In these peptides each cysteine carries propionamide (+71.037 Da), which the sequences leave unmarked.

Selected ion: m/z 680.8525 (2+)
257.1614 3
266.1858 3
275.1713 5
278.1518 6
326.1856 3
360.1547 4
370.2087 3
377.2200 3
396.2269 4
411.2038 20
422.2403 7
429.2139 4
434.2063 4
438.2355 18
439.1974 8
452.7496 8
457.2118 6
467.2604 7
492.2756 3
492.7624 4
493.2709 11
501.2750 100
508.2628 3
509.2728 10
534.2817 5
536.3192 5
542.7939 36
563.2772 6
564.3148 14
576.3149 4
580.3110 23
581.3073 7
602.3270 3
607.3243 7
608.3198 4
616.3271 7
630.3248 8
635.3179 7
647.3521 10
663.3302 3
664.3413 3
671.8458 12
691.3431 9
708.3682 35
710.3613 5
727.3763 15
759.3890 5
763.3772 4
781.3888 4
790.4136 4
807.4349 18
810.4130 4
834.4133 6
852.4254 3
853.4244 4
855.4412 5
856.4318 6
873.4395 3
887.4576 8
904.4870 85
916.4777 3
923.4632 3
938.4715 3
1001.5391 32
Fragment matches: no ion series assigned
Best match: no peptide assigned

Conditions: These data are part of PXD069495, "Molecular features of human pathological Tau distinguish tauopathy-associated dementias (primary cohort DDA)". Material from Homo sapiens was analysed. Conditions of this sample: material: cerebral cortex; clinical group: chronic traumatic encephalopathy; extract: sarkosyl-insoluble fraction. The protease used was trypsin. What were the spectra measured on? timsTOF Pro.